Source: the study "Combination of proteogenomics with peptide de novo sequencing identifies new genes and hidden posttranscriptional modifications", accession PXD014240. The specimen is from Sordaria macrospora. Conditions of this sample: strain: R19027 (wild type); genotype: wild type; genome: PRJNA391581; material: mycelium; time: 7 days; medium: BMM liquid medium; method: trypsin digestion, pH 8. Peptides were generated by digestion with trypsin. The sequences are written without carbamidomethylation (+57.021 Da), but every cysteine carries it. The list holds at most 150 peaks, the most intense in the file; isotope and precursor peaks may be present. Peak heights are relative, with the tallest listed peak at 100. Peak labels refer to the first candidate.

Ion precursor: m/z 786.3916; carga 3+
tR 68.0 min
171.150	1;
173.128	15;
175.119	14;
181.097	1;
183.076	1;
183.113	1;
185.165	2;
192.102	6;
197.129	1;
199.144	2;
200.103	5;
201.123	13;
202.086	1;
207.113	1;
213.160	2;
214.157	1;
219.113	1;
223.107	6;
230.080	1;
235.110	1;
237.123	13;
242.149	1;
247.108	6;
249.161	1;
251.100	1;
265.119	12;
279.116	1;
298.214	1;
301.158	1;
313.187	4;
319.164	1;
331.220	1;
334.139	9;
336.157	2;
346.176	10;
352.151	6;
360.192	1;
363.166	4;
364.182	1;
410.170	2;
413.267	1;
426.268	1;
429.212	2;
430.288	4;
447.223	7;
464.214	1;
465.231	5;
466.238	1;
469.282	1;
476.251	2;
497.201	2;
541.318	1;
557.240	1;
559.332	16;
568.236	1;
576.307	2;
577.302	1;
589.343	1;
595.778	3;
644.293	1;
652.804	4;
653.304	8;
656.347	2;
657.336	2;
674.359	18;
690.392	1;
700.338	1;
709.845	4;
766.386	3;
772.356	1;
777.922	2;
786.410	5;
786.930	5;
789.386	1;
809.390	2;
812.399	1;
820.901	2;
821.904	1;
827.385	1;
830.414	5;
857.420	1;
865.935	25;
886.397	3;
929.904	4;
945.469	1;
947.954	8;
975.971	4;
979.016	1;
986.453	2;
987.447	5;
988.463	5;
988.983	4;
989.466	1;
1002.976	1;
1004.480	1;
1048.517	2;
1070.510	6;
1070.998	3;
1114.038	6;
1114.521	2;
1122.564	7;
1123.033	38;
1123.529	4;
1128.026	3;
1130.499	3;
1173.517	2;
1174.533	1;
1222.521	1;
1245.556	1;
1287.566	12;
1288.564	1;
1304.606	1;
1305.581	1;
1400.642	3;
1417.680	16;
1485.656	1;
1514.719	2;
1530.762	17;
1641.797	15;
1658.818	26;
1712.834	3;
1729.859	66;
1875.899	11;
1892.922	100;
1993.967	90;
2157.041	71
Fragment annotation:
- y1 +R, 175.119
- y2 +R, 331.220
- y3 +V, 430.288
- y4 +E, 559.332
- y5 +D, 674.359
- y6 +D, 789.386
- y8 +TN, 1004.480
- y9++ +W, 595.778
- y10 +N, 1304.606
- y10++, 652.804
- y11 +I, 1417.680
- y12 +L, 1530.762
- y13 +Q, 1658.818
- y14 +A, 1729.859
- y15 +Y, 1892.922
- y16 +T, 1993.967
- y17 +Y, 2157.041
- b2 +LS, 201.123
- b3 +Y, 364.182
- b4 +T, 465.231
- b7 +YAQ, 827.385
- y3-NH3, 413.267
- y4-H2O, 541.318
- y5-H2O, 656.347
- y5-NH3, 657.336
- y6-NH3, 772.356
- y7-NH3, 886.397
- y8-H2O, 986.453
- y8-NH3, 987.447
- y9-NH3, 1173.517
- y10-NH3, 1287.566
- y10-NH3++, 644.293
- y11-NH3, 1400.642
- y11-H2O++, 700.338
- y13-NH3, 1641.797
- y13-H2O++, 820.901
- y14-NH3, 1712.834
- y15-NH3, 1875.899
- y16-NH3++, 988.983
- y17-NH3++, 1070.510
- y18-NH3++, 1114.038
- b2-H2O, 183.113
- b3-H2O, 346.176
- b4-H2O, 447.223
- b7-H2O, 809.390
- a2, 173.128
- internal AQ, 200.103
- internal YA-CO, 207.113
- internal QL-CO, 214.157
- internal SY-CO, 223.107
- internal YA, 235.110
- internal YT-CO, 237.123
- internal QL, 242.149
- internal YT-H2O, 247.108
- internal SY, 251.100
- internal YT, 265.119
- internal AQL, 313.187
- internal SYT-H2O, 334.139
- internal TYA, 336.157
- internal SYT, 352.151
- internal YAQ, 363.166
- internal AQLI, 426.268
- internal TYAQ, 464.214
- internal YAQL, 476.251
- b4 isotope, 466.238
- y10-NH3 isotope, 1288.564
Ranked matches:
* LSYTYAQLINWTNDDEVRR (0.99)
Calculated monoisotopic mass: 2356.1448 Da | Backbone bonds with an ion: 16 of 18 | Protein match: Uncharacterized protein (SMACR_08610, A0A8S8ZIB3) | Protein's organism: Sordaria macrospora | Measured neutral mass: 2356.153 Da | Order taken from the database: L1-S2, T12-N13